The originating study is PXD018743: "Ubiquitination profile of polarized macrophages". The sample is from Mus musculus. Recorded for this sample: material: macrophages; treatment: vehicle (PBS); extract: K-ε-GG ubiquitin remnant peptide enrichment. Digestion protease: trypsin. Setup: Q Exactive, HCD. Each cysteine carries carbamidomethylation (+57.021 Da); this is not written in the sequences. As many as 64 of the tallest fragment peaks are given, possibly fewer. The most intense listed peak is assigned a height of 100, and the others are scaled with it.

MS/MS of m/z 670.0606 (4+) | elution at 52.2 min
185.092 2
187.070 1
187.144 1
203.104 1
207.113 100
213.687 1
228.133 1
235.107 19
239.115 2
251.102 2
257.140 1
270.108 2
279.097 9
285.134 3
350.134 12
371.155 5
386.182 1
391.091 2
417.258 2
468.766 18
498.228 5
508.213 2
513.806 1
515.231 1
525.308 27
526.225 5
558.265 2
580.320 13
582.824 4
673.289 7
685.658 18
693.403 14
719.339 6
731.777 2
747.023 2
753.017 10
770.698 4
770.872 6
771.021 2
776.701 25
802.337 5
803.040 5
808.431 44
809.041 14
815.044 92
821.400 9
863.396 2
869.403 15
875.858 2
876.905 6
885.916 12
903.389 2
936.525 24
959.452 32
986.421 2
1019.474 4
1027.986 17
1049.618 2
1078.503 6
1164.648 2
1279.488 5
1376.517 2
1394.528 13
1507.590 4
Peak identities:
185.092 → internal TT-H2O
187.070 → internal DA
203.104 → internal TT
207.113 → a2
235.107 → b2
239.115 → internal TH
251.102 → internal YD-CO
257.140 → internal HF-CO
279.097 → internal YD
285.134 → internal HF
350.134 → b3
386.182 → internal THF
391.091 → internal CDD
417.258 → y2
468.766 → y6(2+)
525.308 → y7(2+)
580.320 → y3
582.824 → y8(2+)
685.658 → y15(3+)
693.403 → y4
719.339 → y16(3+)
753.017 → y17(3+)
770.872 → y11(2+)
776.701 → y18(3+)
808.431 → y5
815.044 → y19(3+)
821.400 → y12(2+)
869.403 → y20(3+)
876.905 → y13-H2O(2+)
885.916 → y13(2+)
936.525 → y6
959.452 → y14(2+)
1019.474 → y15-NH3(2+)
1027.986 → y15(2+)
1049.618 → y7
1078.503 → y16(2+)
Putative peptide: AYDATTHFETTCDDIKDIYK[+114.0429]R (0.99)
PTMs: a diglycine remnant of ubiquitin on K20; Precursor mass error: +0.3 ppm; Backbone bonds with an ion: 17 of 20; Protein: Rab GDP dissociation inhibitor beta (Gdi2, Q61598); Species: Mus musculus; Residues whose order the peaks leave open: T11-D13, K20-R21